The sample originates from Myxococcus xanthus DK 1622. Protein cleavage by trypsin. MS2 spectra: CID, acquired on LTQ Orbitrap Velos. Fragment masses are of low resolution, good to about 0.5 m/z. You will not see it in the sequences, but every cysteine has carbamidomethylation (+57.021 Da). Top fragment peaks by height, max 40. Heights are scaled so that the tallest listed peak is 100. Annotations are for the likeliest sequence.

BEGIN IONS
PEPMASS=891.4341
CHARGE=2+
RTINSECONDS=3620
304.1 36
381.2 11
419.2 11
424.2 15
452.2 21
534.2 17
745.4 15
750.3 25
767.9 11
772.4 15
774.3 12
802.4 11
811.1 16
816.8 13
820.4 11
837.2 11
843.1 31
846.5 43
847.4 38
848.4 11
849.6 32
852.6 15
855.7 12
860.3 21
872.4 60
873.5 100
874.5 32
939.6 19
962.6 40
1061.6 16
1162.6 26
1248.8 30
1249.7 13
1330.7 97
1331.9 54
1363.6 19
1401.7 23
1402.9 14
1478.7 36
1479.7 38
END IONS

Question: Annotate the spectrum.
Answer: [(304.1, "y2"), (381.2, "b4"), (419.2, "y3"), (424.2, "a5"), (452.2, "b5"), (534.2, "y4"), (750.3, "y6"), (802.4, "b9-H2O"), (820.4, "b9"), (843.1, "y16(2+)"), (849.6, "y7"), (962.6, "y8"), (1061.6, "y9"), (1162.6, "y10"), (1248.8, "b13"), (1249.7, "b13 iso1"), (1330.7, "y12"), (1363.6, "b14"), (1401.7, "y13"), (1478.7, "b15"), (1479.7, "b15 iso1")]

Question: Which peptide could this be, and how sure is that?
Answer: PPGEAPATVLVTDDDER
ID confidence: confident, 99%

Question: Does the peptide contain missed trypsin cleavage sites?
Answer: None.

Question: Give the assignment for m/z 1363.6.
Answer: m/z: 1363.6 | Ion: b14 | Description: the first 14 residues (PPGEAPATVLVTDD), charge 1+

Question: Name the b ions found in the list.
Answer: b4, b5, b9, b13, b14 and b15.

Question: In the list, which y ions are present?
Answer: y2, y3, y4, y6, y7, y8, y9, y10, y12, y13 and y16.